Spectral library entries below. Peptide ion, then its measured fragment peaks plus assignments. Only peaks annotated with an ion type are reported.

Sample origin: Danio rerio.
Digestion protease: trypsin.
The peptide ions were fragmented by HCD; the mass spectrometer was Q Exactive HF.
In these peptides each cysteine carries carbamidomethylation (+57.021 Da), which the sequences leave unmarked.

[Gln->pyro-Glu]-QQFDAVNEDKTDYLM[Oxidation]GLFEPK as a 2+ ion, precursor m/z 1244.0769
120.082   118 imm F / 129.102   109 y1-H2O+ /
147.113   122 y1+ / 226.156   133 y2-H2O+ /
240.098   157 b2+ / 244.166   1000 y2+ /
334.141   134 FDA internal / 355.196   214 y3-H2O+ /
387.165   100 b3+ / 502.195   607 b4+ /
520.280   152 y4+ / 573.230   557 b5+ /
672.301   146 b6+ / 690.383   130 y6+ /
773.420   118 y7-CH4SO+ / 837.430   91 y7+ /
908.420   106 y15++ / 915.398   97 b8+ /
961.479   126 y17-CH4SO++ / 993.483   101 y17++ /
993.991   136 y17++ isotope / 1113.566   100 y9+ /
1212.083   710 prec-CH4SO++ / 1228.594   99 y10+ /
1235.564   155 prec-NH3++ / 1329.635   159 y11+ /
1374.595   115 b12+ / 1751.844   138 y15-CH4SO+ /
1815.833   137 y15+
Reliability: 0.99

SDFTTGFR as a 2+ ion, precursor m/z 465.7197
120.081   1000 imm F / 175.072   133 a2+ /
175.119   303 y1+ / 203.067   151 b2+ /
322.188   559 y2+ / 379.210   97 y3+ /
480.258   409 y4+ / 581.304   366 y5+ /
728.375   373 y6+
Reliability: 0.99

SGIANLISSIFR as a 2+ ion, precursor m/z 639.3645
120.081   228 imm F / 157.134   38 IA-CO internal /
175.120   130 y1+ / 185.130   44 IA internal /
186.088   73 AN internal / 228.135   48 NL internal /
230.152   55 a3+ / 258.145   357 b3+ /
299.172   83 IAN internal / 322.189   72 y2+ /
329.183   80 b4+ / 426.199   256 b5-NH3+ /
443.226   60 b5+ / 522.308   119 y4+ /
539.285   141 b6-NH3+ / 556.312   123 b6+ /
609.337   692 y5+ / 722.422   1000 y6+ /
835.507   349 y7+ / 949.550   580 y8+ /
1003.564   64 y9-NH3+ / 1020.586   529 y9+
Reliability: 0.99

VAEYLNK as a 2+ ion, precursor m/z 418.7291
129.103   542 y1-H2O+ / 130.087   227 y1-NH3+ /
136.076   252 imm Y / 143.118   754 a2+ /
147.113   325 y1+ / 171.113   482 b2+ /
261.157   609 y2+ / 364.152   215 AEY internal /
374.241   235 y3+ / 537.306   317 y4+ /
648.338   168 y5-H2O+ / 666.348   592 y5+ /
737.386   1000 y6+
Reliability: 0.99